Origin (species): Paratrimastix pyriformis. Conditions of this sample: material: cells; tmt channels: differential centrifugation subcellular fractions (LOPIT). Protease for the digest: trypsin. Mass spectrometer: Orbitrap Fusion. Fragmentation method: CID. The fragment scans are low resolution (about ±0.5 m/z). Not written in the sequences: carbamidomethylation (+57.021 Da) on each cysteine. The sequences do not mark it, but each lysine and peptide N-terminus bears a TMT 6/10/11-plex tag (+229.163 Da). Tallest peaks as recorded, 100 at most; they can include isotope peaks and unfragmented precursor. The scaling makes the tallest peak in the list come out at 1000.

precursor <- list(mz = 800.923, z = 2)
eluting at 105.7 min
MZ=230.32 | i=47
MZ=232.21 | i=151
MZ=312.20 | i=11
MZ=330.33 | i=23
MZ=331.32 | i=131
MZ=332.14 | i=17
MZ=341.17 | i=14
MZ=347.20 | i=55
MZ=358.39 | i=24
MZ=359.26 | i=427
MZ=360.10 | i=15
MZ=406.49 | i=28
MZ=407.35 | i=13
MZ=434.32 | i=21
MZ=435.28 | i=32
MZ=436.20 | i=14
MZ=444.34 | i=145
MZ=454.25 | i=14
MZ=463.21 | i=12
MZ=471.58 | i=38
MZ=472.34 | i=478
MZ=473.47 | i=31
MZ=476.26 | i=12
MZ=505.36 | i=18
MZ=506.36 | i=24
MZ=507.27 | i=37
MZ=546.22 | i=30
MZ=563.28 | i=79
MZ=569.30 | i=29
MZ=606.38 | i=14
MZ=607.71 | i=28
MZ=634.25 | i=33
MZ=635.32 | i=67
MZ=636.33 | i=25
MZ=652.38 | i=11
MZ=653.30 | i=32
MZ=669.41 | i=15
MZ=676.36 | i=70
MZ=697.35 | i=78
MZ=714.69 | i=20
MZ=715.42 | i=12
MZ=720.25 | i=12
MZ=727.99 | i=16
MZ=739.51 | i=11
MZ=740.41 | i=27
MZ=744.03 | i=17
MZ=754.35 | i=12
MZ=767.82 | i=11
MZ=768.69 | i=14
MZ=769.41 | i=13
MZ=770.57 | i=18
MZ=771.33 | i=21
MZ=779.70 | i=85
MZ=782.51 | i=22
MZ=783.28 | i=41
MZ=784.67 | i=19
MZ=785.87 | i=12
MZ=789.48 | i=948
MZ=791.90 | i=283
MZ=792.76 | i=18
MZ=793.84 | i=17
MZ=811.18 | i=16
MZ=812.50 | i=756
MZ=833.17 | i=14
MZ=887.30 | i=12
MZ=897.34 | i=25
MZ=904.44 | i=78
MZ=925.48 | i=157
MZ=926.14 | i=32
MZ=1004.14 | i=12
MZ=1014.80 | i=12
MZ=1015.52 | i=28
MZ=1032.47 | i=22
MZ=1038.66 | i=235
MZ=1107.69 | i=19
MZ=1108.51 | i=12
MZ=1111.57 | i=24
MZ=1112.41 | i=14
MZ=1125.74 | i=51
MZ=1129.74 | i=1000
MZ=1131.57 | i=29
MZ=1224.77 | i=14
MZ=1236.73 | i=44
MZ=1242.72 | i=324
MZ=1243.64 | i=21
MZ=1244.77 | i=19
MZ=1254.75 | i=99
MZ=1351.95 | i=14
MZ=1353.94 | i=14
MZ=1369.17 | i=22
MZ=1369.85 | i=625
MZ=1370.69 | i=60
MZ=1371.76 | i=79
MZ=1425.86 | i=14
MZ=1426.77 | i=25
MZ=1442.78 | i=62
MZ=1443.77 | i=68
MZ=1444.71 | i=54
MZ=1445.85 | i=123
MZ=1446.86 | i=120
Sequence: ELPQDLLSEDGR
Probability: 99%
Other possibilities: none close
PTMs: only the fixed ones | Formula: C65[13C]4H114N17[15N]O25 | Monoisotopic mass: 1599.8307 Da | Share of listed intensity explained: 78% | Bond coverage: 11 of 11 | Species: Paratrimastix pyriformis | Precursor neutral mass: 1599.831 Da
Labelled peaks: 232.21 is y2+, 331.32 is a1+, 347.20 is y3+, 359.26 is b1+, 360.10 is b1+ iso1, 444.34 is a2+, 472.34 is b2+, 473.47 is b2+ iso1, 546.22 is y5-NH3+, 563.28 is y5+, 569.30 is b3+, 676.36 is y6+, 697.35 is b4+, 789.48 is y7+, 791.90 is prec-H2O++, 812.50 is b5+, 904.44 is y8+, 925.48 is b6+, 1015.52 is y9-NH3+, 1032.47 is y9+, 1038.66 is b7+, 1111.57 is y10-H2O+, 1112.41 is y10-H2O+ iso1, 1125.74 is b8+, 1129.74 is y10+, 1236.73 is b9-H2O+, 1242.72 is y11+, 1243.64 is y11+ iso1, 1254.75 is b9+, 1369.85 is b10+, 1370.69 is b10+ iso1, 1426.77 is b11+